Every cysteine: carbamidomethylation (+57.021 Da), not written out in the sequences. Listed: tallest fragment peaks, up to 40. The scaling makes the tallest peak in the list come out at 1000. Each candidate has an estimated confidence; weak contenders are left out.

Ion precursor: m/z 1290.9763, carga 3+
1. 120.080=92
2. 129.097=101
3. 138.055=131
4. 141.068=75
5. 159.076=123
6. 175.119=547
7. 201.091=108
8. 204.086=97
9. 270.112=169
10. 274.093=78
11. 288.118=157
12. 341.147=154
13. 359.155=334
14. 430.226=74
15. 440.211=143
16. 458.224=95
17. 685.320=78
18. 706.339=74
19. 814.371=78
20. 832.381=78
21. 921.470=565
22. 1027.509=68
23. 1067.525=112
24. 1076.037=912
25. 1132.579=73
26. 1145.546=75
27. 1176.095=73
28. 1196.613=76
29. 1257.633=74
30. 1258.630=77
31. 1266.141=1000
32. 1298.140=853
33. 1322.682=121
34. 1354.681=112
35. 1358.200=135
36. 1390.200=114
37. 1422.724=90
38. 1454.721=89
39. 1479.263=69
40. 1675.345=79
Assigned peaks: y1+ 175.12; y9+ 1196.61; y14++ 921.47; y16++ 1027.51; y17++ 1076.04; y18++ 1132.58; y19++ 1176.10; y21++ 1298.14; y22++ 1354.68; y23++ 1390.20; y24++ 1454.72; b2+ 159.08; b3+ 288.12; b4+ 359.16; b5+ 458.22; y17-NH3++ 1067.53; y21-CH4SO++ 1266.14; y22-CH4SO++ 1322.68; y23-CH4SO++ 1358.20; y24-CH4SO++ 1422.72; b2-H2O+ 141.07; b4-H2O+ 341.15; b5-H2O+ 440.21; b8-H2O+ 685.32; b9-H2O+ 832.38; b12-H2O+ 1145.55; b13-H2O+ 1258.63; a5+ 430.23; imm F 120.08
Candidate peptides: {"GTEAVGSTFLEAIPM[Oxidation]SLPPDVEFNRPFLCILYDR": "fairly high"}
Backbone bonds with an ion: 15 of 33
Taxon: Bos taurus
Residues whose order the peaks leave open: G1-T2, G6-L10, P14-M15, P19-D20, V21-R25, P26-D33

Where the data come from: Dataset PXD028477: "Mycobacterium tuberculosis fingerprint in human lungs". The study covers Homo sapiens and Mycobacterium tuberculosis H37Rv. The sample: material: exhaled breath condensate; extract: total protein, trypsin digest. Proteins were subjected to digestion with trypsin. Mass spectrometer: Q Exactive HF-X.